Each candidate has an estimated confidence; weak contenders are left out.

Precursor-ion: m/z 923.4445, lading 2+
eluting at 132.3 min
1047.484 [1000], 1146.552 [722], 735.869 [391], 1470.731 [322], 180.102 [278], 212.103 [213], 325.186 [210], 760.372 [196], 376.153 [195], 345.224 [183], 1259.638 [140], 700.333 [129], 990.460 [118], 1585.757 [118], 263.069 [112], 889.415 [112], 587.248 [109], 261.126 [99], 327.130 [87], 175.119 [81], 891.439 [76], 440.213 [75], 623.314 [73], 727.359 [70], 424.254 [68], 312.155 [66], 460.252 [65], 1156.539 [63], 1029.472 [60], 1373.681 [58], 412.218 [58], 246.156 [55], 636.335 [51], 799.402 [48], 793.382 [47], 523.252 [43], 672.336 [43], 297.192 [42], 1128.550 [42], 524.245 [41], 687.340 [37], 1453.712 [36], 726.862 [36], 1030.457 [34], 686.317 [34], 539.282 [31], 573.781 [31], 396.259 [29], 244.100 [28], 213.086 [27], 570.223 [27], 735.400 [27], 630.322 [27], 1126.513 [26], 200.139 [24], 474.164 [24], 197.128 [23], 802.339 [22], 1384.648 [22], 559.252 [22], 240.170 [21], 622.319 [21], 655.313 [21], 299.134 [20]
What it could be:
1. IM[+15.9949]DPNIVGTEHYDVAR 0.99
Modified residues: oxidation on M2
Molecular formula: C79H124N22O27S
Error: +0.9 ppm
Bond coverage: 14 of 15
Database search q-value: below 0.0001
Protein: ATP synthase subunit beta (atp5f1b, A8WGC6)
Protein's organism: Danio rerio
Observed mass: 1844.874 Da
Identified fragments:
* 175.119 = y1
* 197.128 = b2-64
* 212.103 = internal PN
* 213.086 = internal DP
* 246.156 = y2
* 261.126 = b2
* 263.069 = internal M[+15.9949]D
* 312.155 = b3-64
* 325.186 = internal PNI
* 327.130 = internal DPN
* 345.224 = y3
* 376.153 = b3
* 424.254 = internal PNIV
* 440.213 = internal DPNI
* 460.252 = y4
* 474.164 = internal M[+15.9949]DPN
* 523.252 = b5-64
* 524.245 = y9^2
* 559.252 = a5
* 570.223 = b5-17
* 573.781 = y10^2
* 587.248 = b5
* 623.314 = y5
* 630.322 = y11^2
* 636.335 = b6-64
* 672.336 = a6
* 687.340 = y12^2
* 700.333 = b6
* 726.862 = y13-18^2
* 727.359 = y13-17^2
* 735.400 = b7-64
* 735.869 = y13^2
* 760.372 = y6
* 793.382 = y14^2
* 799.402 = b7
* 889.415 = y7
* 891.439 = precursor-64^2
* 990.460 = y8
* 1029.472 = y9-18
* 1030.457 = y9-17
* 1047.484 = y9
* 1128.550 = y10-18
* 1146.552 = y10
* 1259.638 = y11
* 1373.681 = y12
* 1453.712 = y13-17
* 1470.731 = y13
* 1585.757 = y14

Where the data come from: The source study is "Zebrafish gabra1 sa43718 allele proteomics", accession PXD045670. The biological material was derived from Danio rerio. Sample details: material: whole brain homogenate. Enzyme used for proteolysis: trypsin. Acquired on Q Exactive.